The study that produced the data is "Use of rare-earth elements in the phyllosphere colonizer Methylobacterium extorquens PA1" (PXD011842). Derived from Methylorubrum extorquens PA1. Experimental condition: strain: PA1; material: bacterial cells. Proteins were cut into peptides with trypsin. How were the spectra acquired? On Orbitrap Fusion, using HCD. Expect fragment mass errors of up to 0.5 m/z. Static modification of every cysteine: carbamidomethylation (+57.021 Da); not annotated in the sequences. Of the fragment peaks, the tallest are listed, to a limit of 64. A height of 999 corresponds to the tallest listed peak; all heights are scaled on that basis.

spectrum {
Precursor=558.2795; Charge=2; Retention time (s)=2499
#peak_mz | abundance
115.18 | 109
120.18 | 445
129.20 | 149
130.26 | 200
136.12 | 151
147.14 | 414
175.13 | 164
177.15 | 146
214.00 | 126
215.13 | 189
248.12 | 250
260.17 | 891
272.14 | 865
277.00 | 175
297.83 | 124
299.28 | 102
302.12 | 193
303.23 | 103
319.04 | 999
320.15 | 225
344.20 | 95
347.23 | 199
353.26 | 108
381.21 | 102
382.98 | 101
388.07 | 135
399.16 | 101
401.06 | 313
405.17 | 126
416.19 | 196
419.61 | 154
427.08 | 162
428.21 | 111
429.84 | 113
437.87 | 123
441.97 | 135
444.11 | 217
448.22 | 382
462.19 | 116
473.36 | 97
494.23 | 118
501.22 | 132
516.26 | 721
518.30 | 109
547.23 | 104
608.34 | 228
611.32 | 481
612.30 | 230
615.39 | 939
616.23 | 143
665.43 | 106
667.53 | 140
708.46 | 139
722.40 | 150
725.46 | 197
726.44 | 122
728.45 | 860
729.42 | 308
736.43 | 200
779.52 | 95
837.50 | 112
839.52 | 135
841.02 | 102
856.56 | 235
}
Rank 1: GAMQLVDEPR
Match probability: 99%
Competing matches: none
Modifications: none
Intensity explained: 37%
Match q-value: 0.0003
Source protein: Adenosine kinase (BK022_13395, A0A1S1P509)
Location: 34-43
Protein's organism: Methylorubrum extorquens
Precursor neutral mass: 1114.544 Da
Residues whose order the peaks leave open: G1-A2, D7-E8
Annotated peaks: 175.13 is y1; 272.14 is y2; 516.26 is y4; 615.39 is y5; 728.45 is y6; 856.56 is y7; 129.20 is b2; 260.17 is b3; 388.07 is b4; 501.22 is b5; 839.52 is y7-NH3; 616.23 is y5+i; 729.42 is y6+i